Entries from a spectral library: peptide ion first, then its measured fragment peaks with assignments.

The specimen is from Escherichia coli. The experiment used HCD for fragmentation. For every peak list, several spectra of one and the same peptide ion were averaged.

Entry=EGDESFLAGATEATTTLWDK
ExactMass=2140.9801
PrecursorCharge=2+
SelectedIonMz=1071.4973
* [147.113, 41] "y1"
* [159.092, 39] "immonium W"
* [169.061, 22] "b2-18"
* [173.056, 24] "int GD"
* [175.119, 25]
* [185.092, 24]
* [199.071, 36] "int ES-18"
* [207.113, 37] "int SF-28"
* [215.139, 22] "int TL"
* [217.081, 32] "int ES"
* [233.165, 24]
* [235.108, 41] "int SF"
* [245.077, 67] "int DE"
* [262.140, 70] "y2"
* [284.088, 99] "b3-18"
* [286.140, 23]
* [314.099, 38] "int DES-18"
* [332.109, 27] "int DES"
* [346.140, 41]
* [395.119, 27]
* [404.145, 26]
* [412.185, 24]
* [413.130, 42] "b4-18"
* [448.219, 100] "y3"
* [464.141, 23]
* [482.151, 56]
* [500.162, 42] "b5-18"
* [513.231, 21]
* [518.183, 30]
* [561.304, 52] "y4"
* [629.220, 31]
* [647.229, 23] "b6-18"
* [662.353, 45] "y5"
* [763.399, 35] "y6"
* [864.447, 32] "y7"
* [935.481, 32] "y8"
* [1165.576, 33] "y10"
* [1293.630, 81] "y12"
* [1364.673, 66] "y13"
* [1477.756, 29] "y14"
Assignment confidence: 99%

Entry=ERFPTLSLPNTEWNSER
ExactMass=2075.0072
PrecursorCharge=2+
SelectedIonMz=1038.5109
* [147.113, 9]
* [159.092, 13] "immonium W"
* [169.134, 13]
* [175.119, 49] "y1"
* [197.129, 15] "int TL-18"
* [210.026, 11]
* [214.119, 8]
* [215.139, 10] "int TL"
* [229.119, 9]
* [230.078, 19]
* [242.150, 9]
* [269.125, 23] "b2-17"
* [278.114, 10]
* [286.152, 19] "b2"
* [288.204, 12]
* [294.182, 12]
* [329.146, 9]
* [433.220, 10] "b3"
* [492.283, 14]
* [691.316, 25] "y5"
* [944.523, 18] "b8"
* [973.991, 28] "y16^2"
* [974.490, 39] "y16^2 iso1"
* [1006.486, 10]
* [1016.504, 16]
* [1021.500, 12]
* [1029.512, 56] "precursor-18^2"
* [1030.009, 100] "precursor-17^2"
* [1132.503, 36] "y9"
* [1245.603, 11]
* [1250.639, 13]
* [1332.618, 16] "y11"
* [1337.747, 16]
* [1385.714, 16] "b12"
* [1392.661, 26]
* [1475.742, 18]
* [1546.776, 8]
* [1643.810, 17] "y14"
* [1790.883, 11] "y15"
* [1902.911, 11]
Assignment confidence: 99%